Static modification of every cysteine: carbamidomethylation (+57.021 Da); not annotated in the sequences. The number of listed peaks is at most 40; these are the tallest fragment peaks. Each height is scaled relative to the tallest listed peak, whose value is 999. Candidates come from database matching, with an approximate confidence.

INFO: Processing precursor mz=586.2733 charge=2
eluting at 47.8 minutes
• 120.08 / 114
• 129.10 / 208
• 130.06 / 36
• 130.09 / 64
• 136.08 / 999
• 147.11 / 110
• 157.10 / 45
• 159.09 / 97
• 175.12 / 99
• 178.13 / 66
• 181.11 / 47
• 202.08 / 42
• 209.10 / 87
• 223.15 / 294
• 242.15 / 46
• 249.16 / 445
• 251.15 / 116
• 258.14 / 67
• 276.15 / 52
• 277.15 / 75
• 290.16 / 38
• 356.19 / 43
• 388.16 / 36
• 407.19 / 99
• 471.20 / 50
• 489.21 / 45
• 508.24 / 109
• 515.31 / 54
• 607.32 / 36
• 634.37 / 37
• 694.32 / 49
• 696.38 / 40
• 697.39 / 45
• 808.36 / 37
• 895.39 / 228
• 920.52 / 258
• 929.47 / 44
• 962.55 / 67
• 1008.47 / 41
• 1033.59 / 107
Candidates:
- YLSNWTMEK (almost certain)
Monoisotopic mass: 1170.5379 Da
Matched intensity: 61%
Cleavages seen: 8 of 8
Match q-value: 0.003
From protein: Apoptosis-inducing factor 1, mitochondrial (Aifm1, Q9Z0X1)
Protein positions: 346-354
Organism: Mus musculus
Observed mass: 1170.532 Da
Specificity: one end was not made by the enzyme
Assigned peaks: 147.11 [y1 +K]; 276.15 [y2 +E]; 407.19 [y3 +M]; 508.24 [y4 +T]; 694.32 [y5 +W]; 808.36 [y6 +N]; 895.39 [y7 +S]; 1008.47 [y8 +L]; 277.15 [b2 +YL]; 129.10 [y1-H2O]; 130.09 [y1-NH3]; 258.14 [y2-H2O]; 249.16 [a2]; 202.08 [SN internal]; 388.16 [SNW internal]; 489.21 [SNWT internal]; 136.08 [Y immonium]; 159.09 [W immonium]

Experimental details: Sampled organism(s): Mus musculus. Sample conditions: material: male germ cells; fraction: fraction 5. Digestion: trypsin. Instrument: Q Exactive HF; fragmentation: HCD.